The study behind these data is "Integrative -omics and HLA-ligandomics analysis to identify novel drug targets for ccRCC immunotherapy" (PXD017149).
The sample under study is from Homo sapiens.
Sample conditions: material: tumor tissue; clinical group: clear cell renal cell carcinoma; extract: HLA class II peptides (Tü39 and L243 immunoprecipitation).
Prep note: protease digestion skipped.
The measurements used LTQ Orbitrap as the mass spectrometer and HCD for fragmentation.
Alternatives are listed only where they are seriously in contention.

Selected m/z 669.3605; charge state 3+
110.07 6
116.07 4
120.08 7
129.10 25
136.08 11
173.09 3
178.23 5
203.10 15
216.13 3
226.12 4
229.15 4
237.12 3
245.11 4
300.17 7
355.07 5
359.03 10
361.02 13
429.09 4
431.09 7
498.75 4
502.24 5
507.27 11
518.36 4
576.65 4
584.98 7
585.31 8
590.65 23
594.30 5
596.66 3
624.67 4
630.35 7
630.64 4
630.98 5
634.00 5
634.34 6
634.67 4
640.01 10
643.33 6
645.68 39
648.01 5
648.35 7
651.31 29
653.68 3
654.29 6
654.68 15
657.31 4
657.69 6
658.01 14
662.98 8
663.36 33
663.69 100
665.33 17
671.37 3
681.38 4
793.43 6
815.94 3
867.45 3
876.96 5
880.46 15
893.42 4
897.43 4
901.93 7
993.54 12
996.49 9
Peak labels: {"237.12": "y_2 +FA", "594.30": "y_5 +NSR", "665.33": "y_6 +A", "793.43": "y_7 +K", "880.46": "y_8 +S", "993.54": "y_9 +L", "645.68": "y_16(3+)", "173.09": "b_2 +AT", "300.17": "b_5(2+) +NRR", "507.27": "b_8(2+) +VWE", "671.37": "b_11(2+) +LSK", "681.38": "b_6-NH3", "867.45": "b_7-NH3", "996.49": "b_8-NH3", "498.75": "b_8-NH3(2+)", "876.96": "b_15-NH3(2+)", "663.36": "parent-H2O(3+)", "663.69": "parent-NH3(3+)", "120.08": "Imm-F"}
First choice: ATNRRVWELSKANSRFA
Estimated probability: 99%
Close rivals: n/a
Mods: none
Theoretical neutral mass: 2005.0606 Da
Precursor mass error: -0.5 ppm
Explained intensity: 46%
Backbone bonds with an ion: 9 of 16
Organism: Homo sapiens
Measured neutral mass: 2005.060 Da